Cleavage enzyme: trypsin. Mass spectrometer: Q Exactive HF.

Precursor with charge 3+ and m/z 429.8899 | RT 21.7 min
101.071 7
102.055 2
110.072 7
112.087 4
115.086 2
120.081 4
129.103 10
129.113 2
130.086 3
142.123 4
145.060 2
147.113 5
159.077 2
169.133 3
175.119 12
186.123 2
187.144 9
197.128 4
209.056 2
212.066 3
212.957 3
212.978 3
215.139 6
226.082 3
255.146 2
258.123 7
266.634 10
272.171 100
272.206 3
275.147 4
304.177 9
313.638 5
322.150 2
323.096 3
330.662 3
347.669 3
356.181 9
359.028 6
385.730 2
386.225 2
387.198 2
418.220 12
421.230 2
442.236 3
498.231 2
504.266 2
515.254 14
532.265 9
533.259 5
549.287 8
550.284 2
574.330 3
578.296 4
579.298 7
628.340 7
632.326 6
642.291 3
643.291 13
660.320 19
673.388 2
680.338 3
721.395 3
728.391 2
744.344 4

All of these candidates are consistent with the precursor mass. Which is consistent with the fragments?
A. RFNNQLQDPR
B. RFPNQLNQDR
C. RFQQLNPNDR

Selected: A, RFNNQLQDPR.

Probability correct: 0.99
Labelled peaks: immonium Q (101.071), immonium R-17 (112.087), immonium F (120.081), a1 (129.113), y1 (175.119), y2-17 (255.146), b4-17(2+) (258.123), b4(2+) (266.634), y2 (272.171), b2 (304.177), b5-17(2+) (322.150), b5(2+) (330.662), y3 (387.198), b3 (418.220), y4-17 (498.231), a4 (504.266), y4 (515.254), b4 (532.265), y5 (628.340), a5 (632.326), b5-17 (643.291), b5 (660.320)